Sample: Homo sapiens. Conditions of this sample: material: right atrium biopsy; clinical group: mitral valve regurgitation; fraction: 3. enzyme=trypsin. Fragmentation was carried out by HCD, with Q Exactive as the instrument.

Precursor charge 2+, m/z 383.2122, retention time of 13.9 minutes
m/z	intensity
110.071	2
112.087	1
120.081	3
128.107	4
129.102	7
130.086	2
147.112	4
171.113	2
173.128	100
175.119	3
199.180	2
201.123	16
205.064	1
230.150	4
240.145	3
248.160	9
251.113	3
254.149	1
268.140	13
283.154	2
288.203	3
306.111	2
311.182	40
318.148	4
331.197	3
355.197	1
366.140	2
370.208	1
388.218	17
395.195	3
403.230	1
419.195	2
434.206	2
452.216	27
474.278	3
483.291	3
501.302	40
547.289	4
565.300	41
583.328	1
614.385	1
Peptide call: SLIGM(+15.99)TK
Est. probability: 99%
Chemical formula: C32H60N8O11S
Monoisotopic mass: 764.4102 Da
Precursor error: -0.5 ppm
Explained intensity: 77%
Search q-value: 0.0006
Species: Homo sapiens
Order taken from the database: S1-L2
Fragment matches: 129.10 (y1-H2O); 130.09 (y1-NH3); 147.11 (y1); 171.11 (int. IG); 173.13 (a2); 201.12 (b2); 205.06 (int. GM(+15.99)); 230.15 (y2-H2O); 248.16 (y2); 283.15 (y5++); 306.11 (int. GM(+15.99)T); 318.15 (int. IGM(+15.99)); 331.20 (y3-CH4SO); 388.22 (y4-CH4SO); 395.20 (y3); 419.20 (int. IGM(+15.99)T); 434.21 (y4-H2O); 452.22 (y4); 501.30 (y5-CH4SO); 547.29 (y5-H2O); 565.30 (y5); 614.39 (y6-CH4SO)